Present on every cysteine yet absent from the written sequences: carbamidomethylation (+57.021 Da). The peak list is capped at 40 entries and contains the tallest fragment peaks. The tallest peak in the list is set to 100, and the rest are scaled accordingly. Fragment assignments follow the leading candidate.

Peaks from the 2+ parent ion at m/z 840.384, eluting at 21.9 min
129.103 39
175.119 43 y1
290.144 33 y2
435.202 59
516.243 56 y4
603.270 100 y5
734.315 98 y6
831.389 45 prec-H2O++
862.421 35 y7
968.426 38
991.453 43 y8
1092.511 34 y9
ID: [Gln->pyro-Glu]-QFLSETEKMSPEDR
Assignment confidence: very strong, 99%
Lower-ranked matches: none
Modified residues: cyclisation to pyroglutamate on the N-terminus | Molecular formula: C71H110N18O27S | Bonds covered: 8 of 13 | Source protein: Ubiquitin carboxyl-terminal hydrolase isozyme L1 (UCHL1, P09936) | Residues: 116-129 | Protein's organism: Homo sapiens

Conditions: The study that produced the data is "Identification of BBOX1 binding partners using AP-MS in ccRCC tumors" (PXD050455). Species of origin: Homo sapiens. Experimental condition: material: cell-derived xenograft tumor; extract: HA-agarose immunoprecipitate, tryptic digest. Protease: trypsin. Mass spectrometer: Q Exactive HF. Fragmentation method: HCD.